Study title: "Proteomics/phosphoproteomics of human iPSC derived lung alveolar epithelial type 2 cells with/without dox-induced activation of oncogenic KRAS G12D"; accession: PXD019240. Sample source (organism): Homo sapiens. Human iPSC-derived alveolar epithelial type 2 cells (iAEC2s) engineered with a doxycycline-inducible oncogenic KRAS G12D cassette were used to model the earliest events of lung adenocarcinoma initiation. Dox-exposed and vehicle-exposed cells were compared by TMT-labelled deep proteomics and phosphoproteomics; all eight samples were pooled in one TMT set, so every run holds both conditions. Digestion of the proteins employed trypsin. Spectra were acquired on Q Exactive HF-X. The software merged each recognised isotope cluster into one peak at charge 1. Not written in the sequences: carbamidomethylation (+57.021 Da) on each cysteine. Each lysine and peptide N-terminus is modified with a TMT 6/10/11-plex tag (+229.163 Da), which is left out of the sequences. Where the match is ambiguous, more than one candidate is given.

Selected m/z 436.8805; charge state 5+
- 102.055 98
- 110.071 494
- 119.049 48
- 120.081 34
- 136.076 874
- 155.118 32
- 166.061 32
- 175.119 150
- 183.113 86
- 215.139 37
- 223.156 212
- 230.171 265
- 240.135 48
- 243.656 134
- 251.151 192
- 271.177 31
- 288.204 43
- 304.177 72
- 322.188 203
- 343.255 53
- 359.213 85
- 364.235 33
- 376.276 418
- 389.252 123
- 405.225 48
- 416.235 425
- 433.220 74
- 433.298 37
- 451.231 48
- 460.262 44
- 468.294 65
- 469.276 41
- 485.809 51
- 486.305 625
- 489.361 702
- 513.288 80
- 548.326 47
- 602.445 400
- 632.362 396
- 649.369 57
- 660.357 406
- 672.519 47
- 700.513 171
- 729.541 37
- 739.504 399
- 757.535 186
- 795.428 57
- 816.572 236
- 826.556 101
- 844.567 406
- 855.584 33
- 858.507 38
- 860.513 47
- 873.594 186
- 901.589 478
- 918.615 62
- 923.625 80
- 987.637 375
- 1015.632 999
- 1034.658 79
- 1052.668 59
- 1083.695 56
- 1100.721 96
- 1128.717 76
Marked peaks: 376.28 (y1); 489.36 (y2); 602.45 (y3); 739.50 (y4); 923.63 (y6); 1052.67 (y7); 389.25 (y8^3); 343.26 (b1); 700.51 (b2); 757.54 (b3); 844.57 (b4); 901.59 (b5); 1015.63 (b6); 1128.72 (b7); 1034.66 (y7-H2O); 826.56 (b4-H2O); 672.52 (a2); 729.54 (a3); 816.57 (a4); 873.59 (a5); 987.64 (a6); 1100.72 (a7); 223.16 (IH-CO internal); 251.15 (IH internal); 322.19 (AIH internal); 364.24 (IHI internal); 451.23 (EAIH internal); 102.06 (immonium E); 110.07 (immonium H); 230.17 (cleaved tag)
Sequence: LKGSGNLEAIHIIK, 99%
Calculated monoisotopic mass: 2179.3661 Da | Precursor mass error: +0.0 ppm | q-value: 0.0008 | Observed mass: 2179.366 Da | Order taken from the database: A9-I10